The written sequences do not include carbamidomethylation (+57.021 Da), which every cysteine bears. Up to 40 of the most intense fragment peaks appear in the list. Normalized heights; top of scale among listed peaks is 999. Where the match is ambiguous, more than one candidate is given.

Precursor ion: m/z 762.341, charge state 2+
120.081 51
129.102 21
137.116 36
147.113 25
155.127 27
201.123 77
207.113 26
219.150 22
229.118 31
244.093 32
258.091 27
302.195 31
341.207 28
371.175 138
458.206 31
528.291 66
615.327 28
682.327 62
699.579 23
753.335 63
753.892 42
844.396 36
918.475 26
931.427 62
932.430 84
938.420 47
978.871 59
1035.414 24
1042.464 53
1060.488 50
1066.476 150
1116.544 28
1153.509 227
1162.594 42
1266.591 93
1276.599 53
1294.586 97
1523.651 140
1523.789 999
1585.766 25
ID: CPLSGACYSPEFK[+8.0142] - 99%
Mods: a heavy SILAC label on K13; Elemental formula: C60[13C]6H98N14[15N]2O21S2; Bond coverage: 9 of 12; Precursor neutral mass: 1522.667 Da
Matched peaks:
y1	155.127
y2	302.195
y4	528.291
y5	615.327
y7	938.420
y9	1066.476
y10	1153.509
y11	1266.591
y12^2+	682.327
b2	258.091
b3	371.175
b4	458.206
y1-H2O	137.116
p-H2O^2+	753.335
imm F	120.081

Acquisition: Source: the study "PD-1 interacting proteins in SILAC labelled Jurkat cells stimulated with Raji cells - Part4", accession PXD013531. This one is from Homo sapiens. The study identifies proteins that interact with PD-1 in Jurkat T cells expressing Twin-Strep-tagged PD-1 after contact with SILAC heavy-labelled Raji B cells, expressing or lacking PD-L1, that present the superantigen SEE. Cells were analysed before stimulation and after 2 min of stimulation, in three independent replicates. Proteolysis was carried out with trypsin. The spectra were recorded on Orbitrap Fusion Lumos. These are deconvoluted peaks, so an ion of higher charge, the precursor included, can appear at its 1+ m/z.